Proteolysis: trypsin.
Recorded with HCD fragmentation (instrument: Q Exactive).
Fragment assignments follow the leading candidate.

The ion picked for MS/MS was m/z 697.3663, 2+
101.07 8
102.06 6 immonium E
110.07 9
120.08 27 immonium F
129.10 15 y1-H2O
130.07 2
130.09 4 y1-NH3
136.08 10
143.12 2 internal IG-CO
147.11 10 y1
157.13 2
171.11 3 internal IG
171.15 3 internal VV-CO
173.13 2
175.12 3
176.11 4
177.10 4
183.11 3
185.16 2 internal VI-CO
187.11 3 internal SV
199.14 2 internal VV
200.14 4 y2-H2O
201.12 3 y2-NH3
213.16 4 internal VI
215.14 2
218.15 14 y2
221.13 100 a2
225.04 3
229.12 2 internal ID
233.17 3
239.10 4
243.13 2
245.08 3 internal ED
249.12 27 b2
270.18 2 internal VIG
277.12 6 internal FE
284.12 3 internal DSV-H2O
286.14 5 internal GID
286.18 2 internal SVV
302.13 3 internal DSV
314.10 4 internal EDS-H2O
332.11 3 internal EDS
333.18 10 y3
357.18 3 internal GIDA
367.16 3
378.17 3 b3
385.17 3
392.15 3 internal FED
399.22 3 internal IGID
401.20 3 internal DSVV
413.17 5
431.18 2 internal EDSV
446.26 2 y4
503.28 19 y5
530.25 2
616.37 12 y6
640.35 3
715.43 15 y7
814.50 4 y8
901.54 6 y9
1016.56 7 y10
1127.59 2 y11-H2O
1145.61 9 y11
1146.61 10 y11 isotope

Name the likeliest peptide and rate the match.
TFEDSVVIGIDAK, 0.99

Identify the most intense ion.
Assignment for m/z 221.13: a2, i.e. the first 2 residues (TF), charge 1+, minus CO.

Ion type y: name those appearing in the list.
y1, y2, y3, y4, y5, y6, y7, y8, y9, y10 and y11.